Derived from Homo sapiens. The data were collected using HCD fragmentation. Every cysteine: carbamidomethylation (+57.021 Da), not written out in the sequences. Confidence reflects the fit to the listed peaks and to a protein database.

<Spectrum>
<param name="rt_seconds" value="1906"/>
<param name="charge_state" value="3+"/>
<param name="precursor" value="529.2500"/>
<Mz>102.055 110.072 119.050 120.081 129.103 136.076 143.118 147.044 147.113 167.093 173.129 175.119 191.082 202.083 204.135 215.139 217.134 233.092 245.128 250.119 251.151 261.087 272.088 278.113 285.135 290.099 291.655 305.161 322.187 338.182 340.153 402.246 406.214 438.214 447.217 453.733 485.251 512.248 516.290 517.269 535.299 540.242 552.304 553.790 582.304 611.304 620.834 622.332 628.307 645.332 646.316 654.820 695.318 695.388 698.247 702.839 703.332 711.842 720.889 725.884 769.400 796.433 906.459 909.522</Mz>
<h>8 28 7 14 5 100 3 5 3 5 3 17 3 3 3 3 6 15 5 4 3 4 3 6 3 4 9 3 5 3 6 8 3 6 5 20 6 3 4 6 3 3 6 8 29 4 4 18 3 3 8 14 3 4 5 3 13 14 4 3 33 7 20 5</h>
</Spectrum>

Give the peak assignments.
110.072 = imm(H), 120.081 = imm(F), 136.076 = imm(Y), 175.119 = y_1, 202.083 = int(NS), 250.119 = a_2, 251.151 = int(LH), 261.087 = b_2-NH3, 272.088 = int(SDS-H2O), 278.113 = b_2, 285.135 = int(HF), 290.099 = int(SDS), 305.161 = y_2-NH3, 322.187 = y_2, 338.182 = int(SLH), 453.733 = y_7 2+, 485.251 = int(SLHF), 535.299 = y_4, 553.790 = y_9 2+, 611.304 = y_10 2+, 622.332 = y_5, 654.820 = y_11 2+, 702.839 = y_12-H2O 2+, 703.332 = y_12-NH3 2+, 711.842 = y_12 2+, 769.400 = y_6, 906.459 = y_7

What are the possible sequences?
1. YNSDSLHFSNVFR (confidence 0.90)

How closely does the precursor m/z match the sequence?
With a calculated m/z of 529.2513, the error comes to -2.5 ppm.

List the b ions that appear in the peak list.
b2.